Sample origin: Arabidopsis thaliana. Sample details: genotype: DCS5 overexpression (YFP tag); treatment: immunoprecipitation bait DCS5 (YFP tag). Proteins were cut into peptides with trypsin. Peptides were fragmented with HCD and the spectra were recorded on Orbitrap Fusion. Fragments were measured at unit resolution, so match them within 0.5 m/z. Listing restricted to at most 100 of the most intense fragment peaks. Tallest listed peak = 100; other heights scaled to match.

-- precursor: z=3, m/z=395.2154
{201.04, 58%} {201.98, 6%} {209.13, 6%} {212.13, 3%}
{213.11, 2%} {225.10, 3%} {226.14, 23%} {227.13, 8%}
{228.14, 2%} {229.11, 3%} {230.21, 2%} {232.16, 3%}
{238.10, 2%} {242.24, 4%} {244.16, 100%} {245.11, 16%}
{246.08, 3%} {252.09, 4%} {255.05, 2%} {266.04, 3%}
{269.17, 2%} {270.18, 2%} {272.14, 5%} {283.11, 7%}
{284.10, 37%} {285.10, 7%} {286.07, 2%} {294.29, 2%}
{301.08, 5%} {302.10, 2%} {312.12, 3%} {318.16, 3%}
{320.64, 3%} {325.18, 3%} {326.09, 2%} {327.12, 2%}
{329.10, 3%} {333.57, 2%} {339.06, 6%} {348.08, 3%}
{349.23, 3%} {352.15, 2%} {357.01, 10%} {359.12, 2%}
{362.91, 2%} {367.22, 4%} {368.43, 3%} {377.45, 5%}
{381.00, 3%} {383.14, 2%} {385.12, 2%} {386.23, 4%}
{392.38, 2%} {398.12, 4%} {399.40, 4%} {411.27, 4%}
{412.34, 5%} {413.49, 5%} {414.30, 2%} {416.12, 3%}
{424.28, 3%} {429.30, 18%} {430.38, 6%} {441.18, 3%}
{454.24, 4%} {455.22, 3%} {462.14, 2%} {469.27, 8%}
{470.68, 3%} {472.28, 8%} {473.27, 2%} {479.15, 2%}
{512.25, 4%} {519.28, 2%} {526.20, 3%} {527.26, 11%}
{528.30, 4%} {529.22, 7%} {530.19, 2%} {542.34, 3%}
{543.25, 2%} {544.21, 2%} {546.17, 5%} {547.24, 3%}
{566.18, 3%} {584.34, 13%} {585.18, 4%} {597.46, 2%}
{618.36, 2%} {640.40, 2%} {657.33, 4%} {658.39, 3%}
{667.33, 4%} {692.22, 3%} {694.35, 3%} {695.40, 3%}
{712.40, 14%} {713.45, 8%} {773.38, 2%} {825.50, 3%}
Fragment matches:
y2	244.16
y3	359.12
y5	527.26
y7	712.40
b2	229.11
b4	472.28
b5	529.22
b6	657.33
b8	825.50
y2-H2O	226.14
a2	201.04
y7++ or y10+++	357.01
b4 13C	473.27
y5 13C	528.30
b5 13C	530.19
y7 13C	713.45
Ranked matches:
1. DLKDGKPADPK, confident, 99%
Mods: none | Formula: C51H86N14O18 | Mass error: -0.1 ppm | Neutral mass: 1182.624 Da